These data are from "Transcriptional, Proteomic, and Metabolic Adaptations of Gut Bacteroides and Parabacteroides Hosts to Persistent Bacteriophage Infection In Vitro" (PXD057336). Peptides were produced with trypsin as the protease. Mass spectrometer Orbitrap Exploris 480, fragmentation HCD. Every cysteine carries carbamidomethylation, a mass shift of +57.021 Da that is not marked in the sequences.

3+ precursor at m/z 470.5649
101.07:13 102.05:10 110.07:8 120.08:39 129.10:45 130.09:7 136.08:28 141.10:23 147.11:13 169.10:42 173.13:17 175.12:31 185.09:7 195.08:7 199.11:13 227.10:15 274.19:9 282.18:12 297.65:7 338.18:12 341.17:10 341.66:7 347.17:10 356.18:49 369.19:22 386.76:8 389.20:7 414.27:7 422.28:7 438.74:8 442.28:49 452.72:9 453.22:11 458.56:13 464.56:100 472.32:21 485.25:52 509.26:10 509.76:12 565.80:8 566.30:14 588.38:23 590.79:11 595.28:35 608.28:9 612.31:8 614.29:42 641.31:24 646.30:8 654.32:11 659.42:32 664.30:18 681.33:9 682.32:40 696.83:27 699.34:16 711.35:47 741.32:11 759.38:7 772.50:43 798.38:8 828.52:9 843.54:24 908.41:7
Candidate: QTRPESPEFYR [secure, 99%]
Modifications: none
Elemental formula: C62H92N18O20
Precursor error: -0.5 ppm
Share of listed intensity explained: 53%
Backbone bonds with an ion: 8 of 10
Residues whose order the peaks leave open: R3-E5
Peak labels: {"101.07": "a1", "102.05": "Imm-E", "120.08": "Imm-F", "136.08": "Imm-Y", "175.12": "y1", "185.09": "SP internal", "199.11": "PE-CO internal", "227.10": "PE internal", "297.65": "b5-H2O++", "338.18": "y2", "341.17": "b6-H2O++", "341.66": "b6-NH3++", "347.17": "y5-H2O++", "356.18": "y5++", "369.19": "b3-NH3", "464.56": "parent-H2O+++", "485.25": "y3", "590.79": "y9++", "595.28": "b5-NH3", "612.31": "b5", "614.29": "y4", "641.31": "y10++", "681.33": "b6-H2O", "682.32": "b6-NH3", "699.34": "b6", "711.35": "y5", "798.38": "y6", "908.41": "b8-NH3"}